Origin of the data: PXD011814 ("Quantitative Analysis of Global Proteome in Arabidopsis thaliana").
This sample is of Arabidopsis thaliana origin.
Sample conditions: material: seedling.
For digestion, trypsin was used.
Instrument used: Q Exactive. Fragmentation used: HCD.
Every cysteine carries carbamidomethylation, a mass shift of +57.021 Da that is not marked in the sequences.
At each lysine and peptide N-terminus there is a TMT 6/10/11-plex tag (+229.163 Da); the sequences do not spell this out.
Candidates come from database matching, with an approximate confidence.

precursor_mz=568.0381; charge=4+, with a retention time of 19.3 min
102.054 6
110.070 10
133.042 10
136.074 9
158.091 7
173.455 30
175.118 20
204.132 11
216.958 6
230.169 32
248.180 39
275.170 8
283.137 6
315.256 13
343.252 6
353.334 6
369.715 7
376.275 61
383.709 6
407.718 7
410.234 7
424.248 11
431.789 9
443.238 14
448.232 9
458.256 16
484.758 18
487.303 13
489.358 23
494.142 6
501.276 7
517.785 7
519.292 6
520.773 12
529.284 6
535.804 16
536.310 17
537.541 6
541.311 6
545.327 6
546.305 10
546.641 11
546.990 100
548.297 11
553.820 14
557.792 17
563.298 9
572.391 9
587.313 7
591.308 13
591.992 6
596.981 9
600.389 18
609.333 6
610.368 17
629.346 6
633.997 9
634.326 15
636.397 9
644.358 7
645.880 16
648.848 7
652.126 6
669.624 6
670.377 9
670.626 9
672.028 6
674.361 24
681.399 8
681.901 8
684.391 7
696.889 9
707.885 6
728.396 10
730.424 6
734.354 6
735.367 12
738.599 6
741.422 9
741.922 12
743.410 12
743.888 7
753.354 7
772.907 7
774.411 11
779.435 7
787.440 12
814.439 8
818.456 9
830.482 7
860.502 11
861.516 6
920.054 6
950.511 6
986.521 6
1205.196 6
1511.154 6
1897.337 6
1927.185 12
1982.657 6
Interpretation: GHYLNATAGTCEEM[Oxidation]IK (prob. 50%) / GHYLNATAGTCEEM[Oxidation]LK (prob. 50%)
Measured neutral mass: 2268.123 Da
Assigned peaks (top candidate): 102.054 (Imm-E), 110.070 (Imm-H), 133.042 (Imm-C(cam)), 136.074 (Imm-Y), 230.169 (whole tag), 376.275 (y1), 407.718 (b5++), 424.248 (b2), 443.238 (b6++), 484.758 (b7-H2O++), 489.358 (y2), 520.773 (b8-NH3++), 529.284 (b8++), 557.792 (b9++), 572.391 (y3-CH4SO), 587.313 (b3), 636.397 (y3), 814.439 (b5), 830.482 (y5-CH4SO), 986.521 (b7)